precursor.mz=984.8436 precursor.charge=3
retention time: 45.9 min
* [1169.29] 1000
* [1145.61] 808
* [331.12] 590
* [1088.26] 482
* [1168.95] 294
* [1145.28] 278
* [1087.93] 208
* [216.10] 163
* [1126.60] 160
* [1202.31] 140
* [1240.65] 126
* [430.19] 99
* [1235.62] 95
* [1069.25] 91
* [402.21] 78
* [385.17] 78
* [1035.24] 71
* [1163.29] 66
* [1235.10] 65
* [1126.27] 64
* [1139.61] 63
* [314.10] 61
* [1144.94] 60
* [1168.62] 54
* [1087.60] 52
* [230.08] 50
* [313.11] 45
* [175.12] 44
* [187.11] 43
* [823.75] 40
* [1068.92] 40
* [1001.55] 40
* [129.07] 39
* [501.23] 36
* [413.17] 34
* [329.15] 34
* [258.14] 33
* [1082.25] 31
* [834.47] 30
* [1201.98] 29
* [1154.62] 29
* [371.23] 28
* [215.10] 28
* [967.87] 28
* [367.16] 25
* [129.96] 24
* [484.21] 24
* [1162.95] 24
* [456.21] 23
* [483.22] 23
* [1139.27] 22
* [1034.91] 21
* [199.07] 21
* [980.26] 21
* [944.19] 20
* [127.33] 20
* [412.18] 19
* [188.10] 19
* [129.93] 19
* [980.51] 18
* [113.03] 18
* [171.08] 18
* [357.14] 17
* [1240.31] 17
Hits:
* SGLLLPPVSLGLWHNFGAADDFENARR, about even
Measured neutral mass: 2951.509 Da
Matched peaks:
175.12	y1
1235.10	y22 2+
258.14	b3
371.23	b4
1145.61	b22-H2O 2+

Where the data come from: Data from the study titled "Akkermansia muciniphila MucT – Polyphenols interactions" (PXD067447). The sample was sourced from Akkermansia muciniphila ATCC BAA-835. Sample details: strain: MucT (ATCC BAA-835); material: cells; medium: basal medium; treatment: vehicle control; time: 12 h. Proteins were proteolysed with trypsin. Measured on Orbitrap Exploris 480 (HCD).